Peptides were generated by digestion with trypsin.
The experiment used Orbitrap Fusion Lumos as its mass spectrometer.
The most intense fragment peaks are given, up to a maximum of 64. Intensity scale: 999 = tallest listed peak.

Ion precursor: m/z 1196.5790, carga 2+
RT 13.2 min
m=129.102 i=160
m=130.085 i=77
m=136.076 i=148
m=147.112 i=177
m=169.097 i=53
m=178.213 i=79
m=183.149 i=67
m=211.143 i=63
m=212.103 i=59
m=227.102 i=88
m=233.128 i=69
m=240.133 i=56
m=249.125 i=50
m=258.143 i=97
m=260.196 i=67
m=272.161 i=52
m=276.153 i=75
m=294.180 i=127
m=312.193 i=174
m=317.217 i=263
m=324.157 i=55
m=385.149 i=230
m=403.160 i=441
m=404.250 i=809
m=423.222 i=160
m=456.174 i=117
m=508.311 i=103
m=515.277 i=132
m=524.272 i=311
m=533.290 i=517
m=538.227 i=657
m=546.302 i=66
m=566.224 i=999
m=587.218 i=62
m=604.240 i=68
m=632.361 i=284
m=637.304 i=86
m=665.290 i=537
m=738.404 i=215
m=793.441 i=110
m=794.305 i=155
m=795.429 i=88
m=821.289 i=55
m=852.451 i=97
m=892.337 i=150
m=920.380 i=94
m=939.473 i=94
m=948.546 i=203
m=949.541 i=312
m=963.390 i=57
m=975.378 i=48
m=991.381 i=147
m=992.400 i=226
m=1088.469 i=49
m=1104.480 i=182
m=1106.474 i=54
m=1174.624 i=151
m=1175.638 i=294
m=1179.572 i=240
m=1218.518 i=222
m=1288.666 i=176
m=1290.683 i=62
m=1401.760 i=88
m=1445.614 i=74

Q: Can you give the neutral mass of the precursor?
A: 2391.143 Da, which is the difference m/z − 1.00728 multiplied by 2.

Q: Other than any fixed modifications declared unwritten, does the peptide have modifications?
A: Yep: carbamidomethylation on C7.

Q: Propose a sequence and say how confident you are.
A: KDDNMGC[+57.0215]AVINPEPITLTFEK
Probability correct: 99%
Next best: none close

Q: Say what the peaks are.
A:
129.102  y1-H2O
130.085  y1-NH3
147.112  y1
227.102  b2-NH3
258.143  y2-H2O
276.153  y2
294.180  int PIT-H2O
312.193  int PIT
324.157  int PEP
423.222  y3
456.174  b4-NH3
524.272  y4
587.218  b5-NH3
604.240  b5
738.404  y6
821.289  b7
892.337  b8
948.546  y8
991.381  b9
1104.480  b10
1174.624  y10
1218.518  b11
1288.666  y11
1401.760  y12

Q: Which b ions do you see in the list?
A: b5, b7, b8, b9, b10 and b11.

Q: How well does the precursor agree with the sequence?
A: The error is -0.7 ppm relative to the theoretical m/z of 1196.5798.